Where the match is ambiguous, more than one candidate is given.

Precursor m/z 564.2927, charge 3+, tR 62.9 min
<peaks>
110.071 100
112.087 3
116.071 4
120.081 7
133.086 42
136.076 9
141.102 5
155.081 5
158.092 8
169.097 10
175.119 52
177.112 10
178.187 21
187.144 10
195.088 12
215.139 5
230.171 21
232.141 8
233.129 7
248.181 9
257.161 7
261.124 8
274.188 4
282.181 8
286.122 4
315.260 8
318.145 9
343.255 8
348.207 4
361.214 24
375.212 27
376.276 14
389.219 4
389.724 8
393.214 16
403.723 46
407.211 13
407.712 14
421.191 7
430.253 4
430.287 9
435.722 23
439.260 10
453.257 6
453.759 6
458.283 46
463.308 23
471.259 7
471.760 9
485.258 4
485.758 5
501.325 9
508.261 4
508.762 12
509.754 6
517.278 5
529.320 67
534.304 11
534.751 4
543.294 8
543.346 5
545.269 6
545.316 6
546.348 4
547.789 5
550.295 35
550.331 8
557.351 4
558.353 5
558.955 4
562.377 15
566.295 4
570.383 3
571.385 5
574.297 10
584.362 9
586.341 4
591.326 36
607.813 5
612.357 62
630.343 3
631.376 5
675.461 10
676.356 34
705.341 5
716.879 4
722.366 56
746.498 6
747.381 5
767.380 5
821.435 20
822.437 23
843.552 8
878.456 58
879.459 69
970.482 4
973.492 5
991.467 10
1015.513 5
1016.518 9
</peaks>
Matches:
* (tmt)-IDAM(ox)HGVMGPYVR (confident)
Theoretical neutral mass: 1689.8534 Da
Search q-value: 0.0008
Measured neutral mass: 1689.856 Da
Order not shown by the fragments: P10-Y11
Fragment assignments: 175.119 (y1); 274.188 (y2); 534.304 (y4); 591.326 (y5); 722.366 (y6); 821.435 (y7); 878.456 (y8); 1015.513 (y9); 508.261 (y9²⁺); 343.255 (b1); 458.283 (b2); 529.320 (b3); 676.356 (b4); 407.211 (b5²⁺); 435.722 (b6²⁺); 485.258 (b7²⁺); 158.092 (y1-NH3); 257.161 (y2-NH3); 517.278 (y4-NH3); 574.297 (y5-NH3); 705.341 (y6-NH3); 612.357 (b4-CH4SO); 315.260 (a1); 430.287 (a2); 501.325 (a3); 155.081 (internal-GP); 195.088 (internal-HG); 233.129 (internal-PY-CO); 261.124 (internal-PY); 286.122 (internal-MGP); 318.145 (internal-GPY); 110.071 (H immonium); 112.087 (R-NH3 immonium); 136.076 (Y immonium); 230.171 (intact tag); 485.758 (b7²⁺ M+1)

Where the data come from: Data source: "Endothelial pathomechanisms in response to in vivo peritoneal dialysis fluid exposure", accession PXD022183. Species sampled: Homo sapiens. The proteins were cleaved with trypsin. Mass spectrometer Q Exactive, fragmentation HCD.